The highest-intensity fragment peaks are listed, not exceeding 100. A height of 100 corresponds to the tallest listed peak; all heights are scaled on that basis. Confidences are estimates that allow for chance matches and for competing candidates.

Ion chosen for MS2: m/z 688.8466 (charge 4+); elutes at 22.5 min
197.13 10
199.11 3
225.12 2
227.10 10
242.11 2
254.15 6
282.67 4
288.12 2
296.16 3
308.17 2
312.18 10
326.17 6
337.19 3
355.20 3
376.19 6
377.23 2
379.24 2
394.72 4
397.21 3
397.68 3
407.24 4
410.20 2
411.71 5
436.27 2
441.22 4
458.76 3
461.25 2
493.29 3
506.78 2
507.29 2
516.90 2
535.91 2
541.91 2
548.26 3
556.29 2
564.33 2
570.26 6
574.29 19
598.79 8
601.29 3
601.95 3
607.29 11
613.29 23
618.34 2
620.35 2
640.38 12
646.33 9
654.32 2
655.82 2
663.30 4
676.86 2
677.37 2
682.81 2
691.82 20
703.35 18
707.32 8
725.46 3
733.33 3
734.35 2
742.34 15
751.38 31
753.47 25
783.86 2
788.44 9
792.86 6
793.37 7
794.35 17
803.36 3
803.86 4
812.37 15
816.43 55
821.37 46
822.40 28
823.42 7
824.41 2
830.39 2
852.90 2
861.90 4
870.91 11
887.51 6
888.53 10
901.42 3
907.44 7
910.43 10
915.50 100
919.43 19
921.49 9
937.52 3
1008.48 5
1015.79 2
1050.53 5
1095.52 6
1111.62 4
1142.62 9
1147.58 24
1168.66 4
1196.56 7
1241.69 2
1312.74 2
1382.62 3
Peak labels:
- a2+, 197.13
- b2+, 225.12
- internal PVG, 254.15
- internal TGE, 288.12
- b3+, 296.16
- internal HGL, 308.17
- y2+, 312.18
- internal PVGT, 355.20
- y6++, 397.68
- internal VHGL, 407.24
- b5+, 410.20
- y3+, 441.22
- b11++, 506.78
- b11++ M+1, 507.29
- y9++, 548.26
- y4+, 570.26
- y10++, 598.79
- y17+++, 613.29
- a7+, 618.34
- b7+, 646.33
- b15-H2O++, 676.86
- y12-H2O++, 682.81
- y12++, 691.82
- b8+, 703.35
- y5+, 707.32
- y13-H2O++, 733.33
- y13++, 742.34
- y14-H2O++, 783.86
- a9+, 788.44
- y14++, 792.86
- y14++ M+1, 793.37
- y6+, 794.35
- y15-H2O++, 812.37
- b9+, 816.43
- y15++, 821.37
- y16-H2O++, 861.90
- y16++, 870.91
- a10+, 887.51
- y7+, 907.44
- y17-H2O++, 910.43
- b10+, 915.50
- y17++, 919.43
- y8+, 1008.48
- y9+, 1095.52
- b12+, 1111.62
- y10+, 1196.56
- y12+, 1382.62
ID: (pyro)-QIAGGVHGLVPVGTTGETSTLSHEEHR (prob. 99%)
Modifications: cyclisation to pyroglutamate on the N-terminus | Theoretical neutral mass: 2751.3576 Da | Error: -0.1 ppm | Matched intensity: 62% | From protein: 4-hydroxy-tetrahydrodipicolinate synthase (dapA, Q9A900) | Position in protein: 34-60 | Precursor neutral mass: 2751.357 Da
Further peaks fit a co-eluting peptide: GRIIAELYPEVAPNHVER (3+), giving b6+ 640.38, y6+ 751.38, y8+ 921.49, y9+ 1050.53, b10+ 1142.62, y10+ 1147.58

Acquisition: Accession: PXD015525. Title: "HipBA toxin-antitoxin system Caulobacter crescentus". The material is from Caulobacter vibrioides NA1000. Experimental condition: strain: NA1000; material: cells; genotype: wild type; time: exponential phase; medium: PYE; extract: SCX fraction, IMAC phosphopeptide enrichment. The digesting enzyme was trypsin. Instrument: Q Exactive; fragmentation: HCD.